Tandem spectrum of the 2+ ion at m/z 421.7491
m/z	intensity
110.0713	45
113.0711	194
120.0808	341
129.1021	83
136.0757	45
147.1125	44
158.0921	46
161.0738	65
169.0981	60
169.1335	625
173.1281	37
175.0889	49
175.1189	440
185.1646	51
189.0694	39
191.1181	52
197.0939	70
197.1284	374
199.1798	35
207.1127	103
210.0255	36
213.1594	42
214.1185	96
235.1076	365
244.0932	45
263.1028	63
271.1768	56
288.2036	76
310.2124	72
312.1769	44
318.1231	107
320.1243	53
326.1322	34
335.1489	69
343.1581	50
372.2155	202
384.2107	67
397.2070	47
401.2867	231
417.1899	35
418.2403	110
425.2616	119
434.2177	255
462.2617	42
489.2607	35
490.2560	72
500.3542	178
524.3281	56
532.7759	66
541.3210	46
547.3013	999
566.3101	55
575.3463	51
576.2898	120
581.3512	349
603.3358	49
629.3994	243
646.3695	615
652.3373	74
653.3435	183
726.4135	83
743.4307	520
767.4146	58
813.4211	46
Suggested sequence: VPVLVC[+57.0215]R
How sure: 0.90
Not ruled out: VPVIVC[+57.0215]R - 0.05
The sequence fits with Ile and with Leu.
Mods: carbamidomethylation on C6 | Formula: C37H67N11O9S | Monoisotopic mass: 841.4844 Da | Mass error: -0.9 ppm | Residues the ladder does not order: none
Assignments (first sequence): 547.30 is y4; 169.13 is a2; 646.37 is y5; 175.12 is y1; 197.13 is b2; 434.22 is y3; 372.22 is y6++; 318.12 is y2-NH3; 310.21 is internal PVL; 335.15 is y2; 185.16 is internal VL-CO; 158.09 is y1-NH3; 213.16 is internal VL; 417.19 is y3-NH3

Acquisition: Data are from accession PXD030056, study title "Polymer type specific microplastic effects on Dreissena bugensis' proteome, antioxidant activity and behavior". Taxonomy: Dreissena rostriformis bugensis. Recorded for this sample: material: digestive gland. Peptides were generated by digestion with trypsin. Instrument of acquisition: Q Exactive HF-X.